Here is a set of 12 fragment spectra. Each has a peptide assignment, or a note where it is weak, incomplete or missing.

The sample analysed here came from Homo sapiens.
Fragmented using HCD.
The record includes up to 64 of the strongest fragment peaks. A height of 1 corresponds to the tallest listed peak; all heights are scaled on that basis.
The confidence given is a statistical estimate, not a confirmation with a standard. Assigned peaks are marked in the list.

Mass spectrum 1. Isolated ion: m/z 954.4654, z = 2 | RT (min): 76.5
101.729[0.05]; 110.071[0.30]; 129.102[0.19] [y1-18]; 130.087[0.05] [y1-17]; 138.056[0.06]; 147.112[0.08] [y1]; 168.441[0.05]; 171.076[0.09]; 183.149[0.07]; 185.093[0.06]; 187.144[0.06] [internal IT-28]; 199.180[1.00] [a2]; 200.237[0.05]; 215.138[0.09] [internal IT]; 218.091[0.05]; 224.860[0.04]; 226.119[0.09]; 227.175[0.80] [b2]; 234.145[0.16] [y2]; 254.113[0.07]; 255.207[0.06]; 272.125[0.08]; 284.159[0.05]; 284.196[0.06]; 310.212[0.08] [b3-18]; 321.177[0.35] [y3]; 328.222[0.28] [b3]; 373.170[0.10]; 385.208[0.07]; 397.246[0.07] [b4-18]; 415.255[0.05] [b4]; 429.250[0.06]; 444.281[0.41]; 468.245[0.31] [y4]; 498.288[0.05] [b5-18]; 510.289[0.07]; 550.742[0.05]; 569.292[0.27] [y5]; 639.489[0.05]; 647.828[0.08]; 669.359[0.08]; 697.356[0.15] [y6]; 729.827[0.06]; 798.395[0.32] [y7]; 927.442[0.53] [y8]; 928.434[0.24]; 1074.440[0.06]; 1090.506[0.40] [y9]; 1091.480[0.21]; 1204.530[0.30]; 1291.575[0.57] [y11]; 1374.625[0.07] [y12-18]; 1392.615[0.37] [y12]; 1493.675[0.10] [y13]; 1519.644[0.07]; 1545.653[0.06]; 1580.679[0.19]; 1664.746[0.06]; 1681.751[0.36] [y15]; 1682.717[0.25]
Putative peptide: IITSTTSNYETQTFSSK, probability 99%
Molecular formula: C82H130N20O32
Calculated monoisotopic mass: 1906.9160 Da
Explained intensity: 65%
Taxon: Homo sapiens

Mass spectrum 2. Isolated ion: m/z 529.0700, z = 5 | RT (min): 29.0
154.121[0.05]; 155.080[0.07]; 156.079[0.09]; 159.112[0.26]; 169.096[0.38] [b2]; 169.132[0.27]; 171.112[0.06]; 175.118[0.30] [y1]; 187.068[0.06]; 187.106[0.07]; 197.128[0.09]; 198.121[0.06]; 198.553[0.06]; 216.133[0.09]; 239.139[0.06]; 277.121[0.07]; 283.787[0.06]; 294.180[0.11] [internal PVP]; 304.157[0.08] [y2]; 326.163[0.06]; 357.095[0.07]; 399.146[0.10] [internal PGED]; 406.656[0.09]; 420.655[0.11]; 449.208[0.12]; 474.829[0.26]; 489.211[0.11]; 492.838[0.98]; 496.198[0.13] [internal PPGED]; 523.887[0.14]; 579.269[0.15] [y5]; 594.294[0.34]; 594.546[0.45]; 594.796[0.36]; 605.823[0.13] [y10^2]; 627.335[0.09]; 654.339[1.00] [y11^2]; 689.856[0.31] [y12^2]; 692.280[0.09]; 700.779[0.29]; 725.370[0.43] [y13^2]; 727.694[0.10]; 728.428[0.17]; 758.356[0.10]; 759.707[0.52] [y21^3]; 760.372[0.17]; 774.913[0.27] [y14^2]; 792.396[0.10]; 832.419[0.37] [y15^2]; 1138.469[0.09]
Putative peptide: APVPPGEDSKDVAAPHRQPLTSSER, probability 90%
Molecular formula: C112H181N35O39
Calculated monoisotopic mass: 2640.3256 Da
Explained intensity: 43%
Taxon: Homo sapiens

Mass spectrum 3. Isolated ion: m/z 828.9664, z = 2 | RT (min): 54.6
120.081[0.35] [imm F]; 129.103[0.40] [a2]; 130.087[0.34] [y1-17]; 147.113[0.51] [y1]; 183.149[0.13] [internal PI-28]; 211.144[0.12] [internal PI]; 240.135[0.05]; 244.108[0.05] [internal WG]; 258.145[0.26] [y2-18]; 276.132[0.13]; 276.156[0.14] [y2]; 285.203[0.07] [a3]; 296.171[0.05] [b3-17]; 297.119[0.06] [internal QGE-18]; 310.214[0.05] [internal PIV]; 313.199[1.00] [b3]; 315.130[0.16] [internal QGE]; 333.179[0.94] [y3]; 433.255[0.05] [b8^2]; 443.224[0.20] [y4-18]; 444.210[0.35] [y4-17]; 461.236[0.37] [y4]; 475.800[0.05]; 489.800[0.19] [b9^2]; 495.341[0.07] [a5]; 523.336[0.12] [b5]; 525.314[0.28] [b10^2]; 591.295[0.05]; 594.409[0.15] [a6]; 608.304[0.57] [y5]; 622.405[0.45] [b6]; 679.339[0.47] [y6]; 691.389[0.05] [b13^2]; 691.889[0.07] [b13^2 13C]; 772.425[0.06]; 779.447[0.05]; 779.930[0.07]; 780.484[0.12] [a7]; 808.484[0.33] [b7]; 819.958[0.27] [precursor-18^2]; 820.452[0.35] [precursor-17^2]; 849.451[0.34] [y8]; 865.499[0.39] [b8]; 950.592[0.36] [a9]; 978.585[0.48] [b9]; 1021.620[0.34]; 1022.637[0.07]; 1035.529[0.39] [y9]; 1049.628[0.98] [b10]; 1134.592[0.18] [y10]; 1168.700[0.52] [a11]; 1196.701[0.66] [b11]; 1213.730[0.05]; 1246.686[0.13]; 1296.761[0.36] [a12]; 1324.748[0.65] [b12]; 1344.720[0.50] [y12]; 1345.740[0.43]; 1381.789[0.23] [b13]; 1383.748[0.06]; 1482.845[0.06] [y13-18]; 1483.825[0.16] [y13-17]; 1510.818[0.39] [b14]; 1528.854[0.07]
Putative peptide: VGRPIVWGLAFQGEK, probability 99%
Molecular formula: C78H121N21O19
Calculated monoisotopic mass: 1655.9148 Da
Explained intensity: 91%
Taxon: Homo sapiens

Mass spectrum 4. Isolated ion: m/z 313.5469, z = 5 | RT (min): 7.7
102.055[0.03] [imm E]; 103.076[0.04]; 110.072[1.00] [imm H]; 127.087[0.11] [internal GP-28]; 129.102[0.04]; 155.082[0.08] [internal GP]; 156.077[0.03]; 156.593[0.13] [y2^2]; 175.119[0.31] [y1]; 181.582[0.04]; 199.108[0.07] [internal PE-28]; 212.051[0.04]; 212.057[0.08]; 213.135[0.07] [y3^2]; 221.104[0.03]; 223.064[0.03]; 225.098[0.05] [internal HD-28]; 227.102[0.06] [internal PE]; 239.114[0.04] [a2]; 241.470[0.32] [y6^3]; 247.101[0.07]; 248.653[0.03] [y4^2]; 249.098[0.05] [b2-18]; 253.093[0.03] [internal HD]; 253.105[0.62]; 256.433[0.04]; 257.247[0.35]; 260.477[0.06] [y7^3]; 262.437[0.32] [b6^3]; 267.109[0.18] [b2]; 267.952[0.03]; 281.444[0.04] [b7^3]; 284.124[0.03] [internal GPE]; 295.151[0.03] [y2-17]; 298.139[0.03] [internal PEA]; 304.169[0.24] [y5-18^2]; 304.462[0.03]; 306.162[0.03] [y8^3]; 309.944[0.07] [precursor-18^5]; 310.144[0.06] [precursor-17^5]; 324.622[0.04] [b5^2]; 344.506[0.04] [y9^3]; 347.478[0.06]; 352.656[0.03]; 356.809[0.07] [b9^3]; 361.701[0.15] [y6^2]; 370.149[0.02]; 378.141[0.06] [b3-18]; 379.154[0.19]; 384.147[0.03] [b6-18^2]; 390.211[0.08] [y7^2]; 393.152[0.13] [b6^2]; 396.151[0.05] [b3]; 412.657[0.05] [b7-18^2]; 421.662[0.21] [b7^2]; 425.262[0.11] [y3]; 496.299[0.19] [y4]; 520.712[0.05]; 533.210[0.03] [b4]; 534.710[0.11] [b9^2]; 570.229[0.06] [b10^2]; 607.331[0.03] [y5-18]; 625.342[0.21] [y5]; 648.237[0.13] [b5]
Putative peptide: HEEHDHGPEALHR, probability 99%
Molecular formula: C65H94N24O22
Calculated monoisotopic mass: 1562.6975 Da
Explained intensity: 74%
Taxon: Homo sapiens

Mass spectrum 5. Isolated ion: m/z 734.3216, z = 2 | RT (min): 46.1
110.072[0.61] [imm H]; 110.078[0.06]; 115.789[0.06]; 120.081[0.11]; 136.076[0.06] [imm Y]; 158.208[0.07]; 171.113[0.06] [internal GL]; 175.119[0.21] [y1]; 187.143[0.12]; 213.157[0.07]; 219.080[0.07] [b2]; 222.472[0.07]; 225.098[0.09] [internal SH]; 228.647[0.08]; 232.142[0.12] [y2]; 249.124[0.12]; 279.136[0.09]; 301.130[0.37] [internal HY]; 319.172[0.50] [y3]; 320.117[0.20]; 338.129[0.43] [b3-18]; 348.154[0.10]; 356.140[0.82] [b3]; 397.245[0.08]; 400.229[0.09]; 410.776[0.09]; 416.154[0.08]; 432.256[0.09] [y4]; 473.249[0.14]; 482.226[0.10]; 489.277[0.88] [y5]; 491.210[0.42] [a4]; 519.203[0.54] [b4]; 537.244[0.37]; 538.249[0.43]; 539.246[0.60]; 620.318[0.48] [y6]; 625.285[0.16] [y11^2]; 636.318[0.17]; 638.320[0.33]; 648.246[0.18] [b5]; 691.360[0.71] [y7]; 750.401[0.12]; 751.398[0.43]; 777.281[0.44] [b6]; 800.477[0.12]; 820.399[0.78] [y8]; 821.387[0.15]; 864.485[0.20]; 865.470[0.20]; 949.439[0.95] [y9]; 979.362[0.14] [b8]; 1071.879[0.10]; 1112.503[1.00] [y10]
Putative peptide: MSHYEEAMGLSGR, probability 99%
Molecular formula: C60H94N18O21S2
Calculated monoisotopic mass: 1466.6282 Da
Explained intensity: 67%
Taxon: Homo sapiens

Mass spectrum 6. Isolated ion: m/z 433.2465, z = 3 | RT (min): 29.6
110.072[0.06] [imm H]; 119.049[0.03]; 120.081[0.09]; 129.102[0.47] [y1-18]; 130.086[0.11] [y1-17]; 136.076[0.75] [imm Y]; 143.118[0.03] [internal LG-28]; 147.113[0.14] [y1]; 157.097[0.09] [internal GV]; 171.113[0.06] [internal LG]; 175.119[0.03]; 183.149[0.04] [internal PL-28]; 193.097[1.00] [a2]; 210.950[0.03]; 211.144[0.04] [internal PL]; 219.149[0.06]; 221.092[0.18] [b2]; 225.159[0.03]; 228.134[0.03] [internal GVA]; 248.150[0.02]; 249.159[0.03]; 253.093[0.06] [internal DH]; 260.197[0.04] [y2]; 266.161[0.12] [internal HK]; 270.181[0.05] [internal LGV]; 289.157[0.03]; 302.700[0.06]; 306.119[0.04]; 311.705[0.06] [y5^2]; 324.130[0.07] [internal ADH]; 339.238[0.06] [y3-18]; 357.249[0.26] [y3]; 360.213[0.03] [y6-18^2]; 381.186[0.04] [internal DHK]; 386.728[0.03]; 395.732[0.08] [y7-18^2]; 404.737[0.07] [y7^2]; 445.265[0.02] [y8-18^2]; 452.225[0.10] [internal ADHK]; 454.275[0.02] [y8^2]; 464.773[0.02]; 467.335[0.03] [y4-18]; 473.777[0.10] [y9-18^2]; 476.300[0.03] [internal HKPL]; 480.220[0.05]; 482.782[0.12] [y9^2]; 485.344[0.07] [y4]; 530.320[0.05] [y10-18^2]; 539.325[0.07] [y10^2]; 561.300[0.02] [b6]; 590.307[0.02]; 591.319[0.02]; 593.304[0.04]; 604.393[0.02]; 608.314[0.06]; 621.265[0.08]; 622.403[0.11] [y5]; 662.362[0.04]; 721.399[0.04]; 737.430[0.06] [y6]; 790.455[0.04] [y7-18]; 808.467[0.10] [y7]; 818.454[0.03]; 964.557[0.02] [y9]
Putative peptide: GYLGVADHKPLK, probability 99%
Molecular formula: C60H96N16O16
Calculated monoisotopic mass: 1296.7190 Da
Explained intensity: 84%
Taxon: Homo sapiens

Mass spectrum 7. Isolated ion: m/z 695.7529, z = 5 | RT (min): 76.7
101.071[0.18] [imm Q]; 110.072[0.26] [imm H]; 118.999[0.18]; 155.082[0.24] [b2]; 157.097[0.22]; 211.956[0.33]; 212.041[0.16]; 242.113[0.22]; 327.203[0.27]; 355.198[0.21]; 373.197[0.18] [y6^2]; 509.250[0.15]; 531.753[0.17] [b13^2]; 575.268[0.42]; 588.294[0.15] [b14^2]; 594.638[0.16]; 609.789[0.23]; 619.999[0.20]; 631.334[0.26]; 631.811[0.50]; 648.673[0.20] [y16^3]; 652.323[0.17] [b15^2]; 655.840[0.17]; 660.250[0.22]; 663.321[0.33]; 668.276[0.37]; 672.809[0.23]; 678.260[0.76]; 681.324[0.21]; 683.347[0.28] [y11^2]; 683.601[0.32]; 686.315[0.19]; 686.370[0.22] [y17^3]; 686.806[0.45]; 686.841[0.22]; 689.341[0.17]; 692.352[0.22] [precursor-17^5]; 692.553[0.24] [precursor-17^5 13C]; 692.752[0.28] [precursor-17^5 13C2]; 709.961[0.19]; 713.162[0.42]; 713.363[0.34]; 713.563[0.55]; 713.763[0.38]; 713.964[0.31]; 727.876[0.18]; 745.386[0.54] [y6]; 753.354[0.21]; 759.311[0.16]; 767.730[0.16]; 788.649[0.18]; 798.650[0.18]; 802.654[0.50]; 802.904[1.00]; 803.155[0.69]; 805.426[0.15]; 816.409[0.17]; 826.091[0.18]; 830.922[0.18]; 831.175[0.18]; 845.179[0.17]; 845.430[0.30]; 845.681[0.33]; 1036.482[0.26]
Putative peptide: PGLGGGEGGSHGVIQDLSILHQHVQQQPAQHHR, probability 90%
Molecular formula: C148H232N52O46
Calculated monoisotopic mass: 3473.7413 Da
Explained intensity: 19%
Taxon: Homo sapiens

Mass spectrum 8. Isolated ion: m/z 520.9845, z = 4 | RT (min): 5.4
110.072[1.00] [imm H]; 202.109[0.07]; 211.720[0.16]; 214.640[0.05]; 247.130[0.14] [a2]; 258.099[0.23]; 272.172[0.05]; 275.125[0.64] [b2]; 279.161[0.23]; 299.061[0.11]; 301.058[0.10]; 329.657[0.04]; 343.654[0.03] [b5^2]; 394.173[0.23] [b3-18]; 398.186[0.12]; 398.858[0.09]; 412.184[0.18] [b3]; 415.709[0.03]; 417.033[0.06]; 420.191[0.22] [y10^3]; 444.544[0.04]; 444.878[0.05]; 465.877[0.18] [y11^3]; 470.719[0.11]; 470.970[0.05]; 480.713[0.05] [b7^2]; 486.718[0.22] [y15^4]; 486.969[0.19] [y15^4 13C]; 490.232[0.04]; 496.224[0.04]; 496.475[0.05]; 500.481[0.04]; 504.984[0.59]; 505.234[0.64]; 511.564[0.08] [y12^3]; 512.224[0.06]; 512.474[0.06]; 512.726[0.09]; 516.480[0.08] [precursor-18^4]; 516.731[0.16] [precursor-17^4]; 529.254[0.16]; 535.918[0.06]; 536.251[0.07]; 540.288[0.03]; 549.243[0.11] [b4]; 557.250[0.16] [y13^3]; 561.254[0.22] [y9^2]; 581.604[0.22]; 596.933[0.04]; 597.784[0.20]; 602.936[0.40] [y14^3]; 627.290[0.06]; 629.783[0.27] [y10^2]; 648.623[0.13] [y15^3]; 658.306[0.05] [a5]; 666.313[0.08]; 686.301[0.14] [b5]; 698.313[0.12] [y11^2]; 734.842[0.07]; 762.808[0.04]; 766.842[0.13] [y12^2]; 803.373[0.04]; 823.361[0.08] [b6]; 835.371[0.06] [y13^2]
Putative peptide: HHHHHHHHHHRHSSSH, probability 90%
Molecular formula: C87H113N43O20
Calculated monoisotopic mass: 2079.9147 Da
Explained intensity: 55%
Taxon: Homo sapiens

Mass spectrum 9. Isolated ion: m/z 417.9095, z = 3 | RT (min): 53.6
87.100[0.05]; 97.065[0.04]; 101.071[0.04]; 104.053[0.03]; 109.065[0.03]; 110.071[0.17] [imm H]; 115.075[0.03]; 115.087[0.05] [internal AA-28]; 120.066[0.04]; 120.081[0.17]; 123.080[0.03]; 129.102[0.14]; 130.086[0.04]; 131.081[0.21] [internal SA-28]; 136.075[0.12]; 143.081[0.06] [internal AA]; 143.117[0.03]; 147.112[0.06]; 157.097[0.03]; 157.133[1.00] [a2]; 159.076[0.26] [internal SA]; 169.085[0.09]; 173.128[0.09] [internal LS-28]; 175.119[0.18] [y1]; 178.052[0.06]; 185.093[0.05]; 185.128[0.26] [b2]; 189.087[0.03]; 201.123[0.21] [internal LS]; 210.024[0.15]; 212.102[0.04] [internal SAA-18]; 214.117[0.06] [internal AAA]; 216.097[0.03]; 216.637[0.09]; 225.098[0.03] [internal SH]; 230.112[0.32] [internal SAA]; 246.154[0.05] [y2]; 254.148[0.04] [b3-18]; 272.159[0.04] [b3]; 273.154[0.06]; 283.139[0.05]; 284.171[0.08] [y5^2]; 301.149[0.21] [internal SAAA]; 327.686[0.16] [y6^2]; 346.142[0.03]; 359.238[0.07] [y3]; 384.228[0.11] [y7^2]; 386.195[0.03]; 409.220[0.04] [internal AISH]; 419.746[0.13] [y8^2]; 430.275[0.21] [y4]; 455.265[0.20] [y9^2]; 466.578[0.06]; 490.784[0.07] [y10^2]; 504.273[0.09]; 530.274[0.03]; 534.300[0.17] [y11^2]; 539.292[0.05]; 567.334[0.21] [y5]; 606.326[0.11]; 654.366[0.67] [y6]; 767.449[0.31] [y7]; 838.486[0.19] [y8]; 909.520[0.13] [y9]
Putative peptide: ALSAAAISHAIAR, probability 99%
Molecular formula: C54H94N18O16
Calculated monoisotopic mass: 1250.7095 Da
Explained intensity: 76%
Taxon: Homo sapiens

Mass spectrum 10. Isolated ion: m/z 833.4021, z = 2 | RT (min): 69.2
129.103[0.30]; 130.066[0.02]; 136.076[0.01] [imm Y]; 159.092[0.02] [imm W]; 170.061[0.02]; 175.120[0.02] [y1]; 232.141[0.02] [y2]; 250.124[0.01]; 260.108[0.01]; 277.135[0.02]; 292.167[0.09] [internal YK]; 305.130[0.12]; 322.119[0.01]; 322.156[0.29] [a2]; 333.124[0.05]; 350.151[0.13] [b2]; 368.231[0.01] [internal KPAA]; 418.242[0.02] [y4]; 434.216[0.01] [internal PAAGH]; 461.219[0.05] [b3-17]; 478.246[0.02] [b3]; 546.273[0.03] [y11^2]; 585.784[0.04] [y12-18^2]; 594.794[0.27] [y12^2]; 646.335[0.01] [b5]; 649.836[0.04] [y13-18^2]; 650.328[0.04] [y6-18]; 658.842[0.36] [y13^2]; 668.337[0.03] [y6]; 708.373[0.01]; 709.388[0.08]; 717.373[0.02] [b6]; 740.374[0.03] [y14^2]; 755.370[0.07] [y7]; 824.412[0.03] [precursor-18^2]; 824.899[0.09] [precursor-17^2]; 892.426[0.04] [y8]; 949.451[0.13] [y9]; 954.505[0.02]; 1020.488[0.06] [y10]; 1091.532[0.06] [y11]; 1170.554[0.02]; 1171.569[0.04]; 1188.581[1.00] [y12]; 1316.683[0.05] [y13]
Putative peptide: WYKPAAGHSSYSVGR, probability 90%
Molecular formula: C76H108N22O21
Calculated monoisotopic mass: 1664.8059 Da
Explained intensity: 81%
Taxon: Homo sapiens

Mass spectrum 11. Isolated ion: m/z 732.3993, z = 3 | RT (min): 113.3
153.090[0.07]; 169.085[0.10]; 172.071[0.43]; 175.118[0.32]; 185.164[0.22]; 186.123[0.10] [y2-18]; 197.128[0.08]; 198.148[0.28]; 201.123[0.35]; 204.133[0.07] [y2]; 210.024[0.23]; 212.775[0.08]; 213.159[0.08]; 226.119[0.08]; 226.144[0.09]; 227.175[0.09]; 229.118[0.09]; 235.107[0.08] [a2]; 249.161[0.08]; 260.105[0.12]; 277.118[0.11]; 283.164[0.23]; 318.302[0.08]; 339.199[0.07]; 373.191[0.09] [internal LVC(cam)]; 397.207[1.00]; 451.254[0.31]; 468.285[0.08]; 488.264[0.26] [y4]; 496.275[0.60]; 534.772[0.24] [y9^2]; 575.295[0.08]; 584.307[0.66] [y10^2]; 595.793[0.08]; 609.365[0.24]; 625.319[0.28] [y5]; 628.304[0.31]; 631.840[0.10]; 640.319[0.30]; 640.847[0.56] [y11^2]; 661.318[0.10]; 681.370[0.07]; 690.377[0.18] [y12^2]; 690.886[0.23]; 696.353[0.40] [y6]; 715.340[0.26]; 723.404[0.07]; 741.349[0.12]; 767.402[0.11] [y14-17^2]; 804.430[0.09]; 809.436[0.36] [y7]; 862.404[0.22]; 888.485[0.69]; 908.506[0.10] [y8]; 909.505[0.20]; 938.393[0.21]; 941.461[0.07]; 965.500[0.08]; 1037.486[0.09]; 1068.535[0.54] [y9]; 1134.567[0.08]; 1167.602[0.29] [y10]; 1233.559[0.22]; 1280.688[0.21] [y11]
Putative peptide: N(deam)FRLLGNVLVC(cam)VLAHHFGK, probability 55%; alternatively NFRLLGN(deam)VLVC(cam)VLAHHFGK, probability 40%
Taxon: Homo sapiens

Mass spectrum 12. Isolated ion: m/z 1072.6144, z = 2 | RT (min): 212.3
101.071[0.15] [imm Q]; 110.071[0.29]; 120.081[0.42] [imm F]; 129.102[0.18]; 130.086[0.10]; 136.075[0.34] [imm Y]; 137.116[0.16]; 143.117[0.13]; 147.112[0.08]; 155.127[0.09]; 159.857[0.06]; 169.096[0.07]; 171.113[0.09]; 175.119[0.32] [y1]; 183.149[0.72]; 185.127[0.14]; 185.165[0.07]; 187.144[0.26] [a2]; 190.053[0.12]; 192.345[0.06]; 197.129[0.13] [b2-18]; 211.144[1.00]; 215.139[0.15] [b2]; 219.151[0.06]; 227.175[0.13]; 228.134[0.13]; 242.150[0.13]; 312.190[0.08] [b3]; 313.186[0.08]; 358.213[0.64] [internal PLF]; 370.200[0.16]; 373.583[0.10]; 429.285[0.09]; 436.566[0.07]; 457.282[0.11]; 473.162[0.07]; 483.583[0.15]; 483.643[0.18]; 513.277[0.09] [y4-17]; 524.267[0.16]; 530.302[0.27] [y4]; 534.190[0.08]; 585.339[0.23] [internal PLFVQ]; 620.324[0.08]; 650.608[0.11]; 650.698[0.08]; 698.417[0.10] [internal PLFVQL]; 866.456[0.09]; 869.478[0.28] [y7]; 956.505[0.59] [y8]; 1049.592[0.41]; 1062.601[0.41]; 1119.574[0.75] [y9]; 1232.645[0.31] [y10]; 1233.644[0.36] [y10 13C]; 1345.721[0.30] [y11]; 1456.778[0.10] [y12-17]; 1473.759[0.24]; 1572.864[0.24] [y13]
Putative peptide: TIPLFVQLLYSPIENIQR, probability 99%
Molecular formula: C101H162N24O27
Calculated monoisotopic mass: 2143.2041 Da
Explained intensity: 49%
Taxon: Homo sapiens